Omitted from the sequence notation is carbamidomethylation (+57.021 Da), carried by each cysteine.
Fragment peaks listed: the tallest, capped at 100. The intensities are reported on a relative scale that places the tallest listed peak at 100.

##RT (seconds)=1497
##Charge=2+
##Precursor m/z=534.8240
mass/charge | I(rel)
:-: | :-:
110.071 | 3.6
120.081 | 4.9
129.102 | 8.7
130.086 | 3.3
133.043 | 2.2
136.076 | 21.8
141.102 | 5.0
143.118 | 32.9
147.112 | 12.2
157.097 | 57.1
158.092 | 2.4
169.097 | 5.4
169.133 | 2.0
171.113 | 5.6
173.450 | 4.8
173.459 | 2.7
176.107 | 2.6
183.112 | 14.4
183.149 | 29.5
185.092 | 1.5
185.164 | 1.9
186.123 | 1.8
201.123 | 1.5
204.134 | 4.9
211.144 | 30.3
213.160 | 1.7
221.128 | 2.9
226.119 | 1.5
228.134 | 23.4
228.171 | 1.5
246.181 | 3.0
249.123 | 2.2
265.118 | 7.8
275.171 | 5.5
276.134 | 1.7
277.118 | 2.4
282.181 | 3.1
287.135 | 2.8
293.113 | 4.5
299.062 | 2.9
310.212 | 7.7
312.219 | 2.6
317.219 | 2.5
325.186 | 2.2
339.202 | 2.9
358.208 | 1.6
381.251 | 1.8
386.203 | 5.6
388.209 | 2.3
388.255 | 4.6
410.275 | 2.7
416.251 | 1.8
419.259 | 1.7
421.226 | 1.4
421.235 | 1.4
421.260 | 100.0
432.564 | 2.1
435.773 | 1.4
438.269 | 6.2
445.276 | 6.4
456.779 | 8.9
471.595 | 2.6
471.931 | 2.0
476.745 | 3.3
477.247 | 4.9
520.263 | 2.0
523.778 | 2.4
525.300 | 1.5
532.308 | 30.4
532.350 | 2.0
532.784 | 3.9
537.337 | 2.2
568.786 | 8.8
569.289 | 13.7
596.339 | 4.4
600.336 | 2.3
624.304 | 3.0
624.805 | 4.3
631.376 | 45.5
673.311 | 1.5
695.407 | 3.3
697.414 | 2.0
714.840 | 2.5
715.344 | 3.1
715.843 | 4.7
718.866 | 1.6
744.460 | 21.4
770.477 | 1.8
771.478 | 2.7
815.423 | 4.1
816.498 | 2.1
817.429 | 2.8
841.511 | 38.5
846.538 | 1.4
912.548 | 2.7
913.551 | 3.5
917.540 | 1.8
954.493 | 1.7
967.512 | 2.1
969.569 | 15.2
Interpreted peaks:
147.112,y1 +K
246.181,y2 +V
317.219,y3 +A
388.255,y4 +A
445.276,y5 +G
532.308,y6 +S
631.376,y7 +V
744.460,y8 +L
841.511,y9 +P
421.260,y9^2
912.548,y10 +A
456.779,y10^2
969.569,y11 +G
157.097,b2 +VG
228.134,b3 +A
325.186,b4 +P
438.269,b5 +L
537.337,b6 +V
130.086,y1-17
228.171,y2-18
129.102,a2
410.275,a5
141.102,int AP-28
143.118,int AV-28
169.097,int AP
171.113,int AV
183.149,int PL-28
185.164,int LV-28
211.144,int PL
213.160,int LV
226.119,int GAP
282.181,int APL
287.135,int SGAA
310.212,int PLV
339.202,int GAPL
381.251,int APLV
525.300,int PLVSGA
Call: VGAPLVSGAAVK
Est. probability: 99%
PTMs: none
Molecular formula: C48H85N13O14
Monoisotopic mass: 1067.6339 Da
Precursor error: -0.4 ppm
Explained intensity: 70%
Backbone bonds with an ion: 11 of 11
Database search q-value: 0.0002
Observed mass: 1067.633 Da
Order not shown by the fragments: none

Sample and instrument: The digestion used trypsin. Fragmentation by HCD; spectra measured on Orbitrap Fusion.